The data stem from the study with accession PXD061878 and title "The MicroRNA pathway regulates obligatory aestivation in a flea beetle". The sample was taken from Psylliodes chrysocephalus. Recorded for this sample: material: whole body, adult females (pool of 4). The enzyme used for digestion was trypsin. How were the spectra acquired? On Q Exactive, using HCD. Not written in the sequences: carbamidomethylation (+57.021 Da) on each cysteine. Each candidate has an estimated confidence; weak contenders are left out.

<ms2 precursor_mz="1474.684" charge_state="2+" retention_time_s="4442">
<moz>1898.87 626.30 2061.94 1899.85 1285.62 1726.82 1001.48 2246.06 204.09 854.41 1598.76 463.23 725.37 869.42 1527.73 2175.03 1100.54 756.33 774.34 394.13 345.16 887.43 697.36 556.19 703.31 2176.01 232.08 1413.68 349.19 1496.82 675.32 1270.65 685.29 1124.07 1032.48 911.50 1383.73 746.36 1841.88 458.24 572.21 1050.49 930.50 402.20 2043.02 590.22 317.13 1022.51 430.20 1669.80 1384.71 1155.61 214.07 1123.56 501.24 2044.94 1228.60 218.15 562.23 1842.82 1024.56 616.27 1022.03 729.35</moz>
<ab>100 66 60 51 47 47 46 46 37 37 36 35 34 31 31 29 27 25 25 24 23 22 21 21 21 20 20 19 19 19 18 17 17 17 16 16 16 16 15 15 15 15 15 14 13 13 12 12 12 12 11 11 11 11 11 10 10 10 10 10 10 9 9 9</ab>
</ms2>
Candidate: GTDGVCIALYGDGAANQGQVFEVYNMAK [0.99]
Modified residues: only the fixed ones | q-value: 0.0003 | Neutral mass: 2947.353 Da | Residues whose order the peaks leave open: G1-V5, G11-D12, A27-K28
Annotation: y18 = 1898.87, y5 = 626.30, y19 = 2061.94, y11 = 1285.62, y16 = 1726.82, y8 = 1001.48, y21 = 2246.06, y7 = 854.41, y14 = 1598.76, y4 = 463.23, y6 = 725.37, b9-H2O = 869.42, y13 = 1527.73, y20 = 2175.03, y9 = 1100.54, b8-H2O = 756.33, b8 = 774.34, internal CIA = 345.16, b9 = 887.43, b7 = 703.31, y12 = 1413.68, y3 = 349.19, a7 = 675.32, b7-H2O = 685.29, b10-H2O = 1032.48, internal CIAL = 458.24, b6-H2O = 572.21, b10 = 1050.49, a5 = 402.20, b6 = 590.22, internal GVC = 317.13, b5 = 430.20, y15 = 1669.80, y10 = 1228.60, y2 = 218.15, a6 = 562.23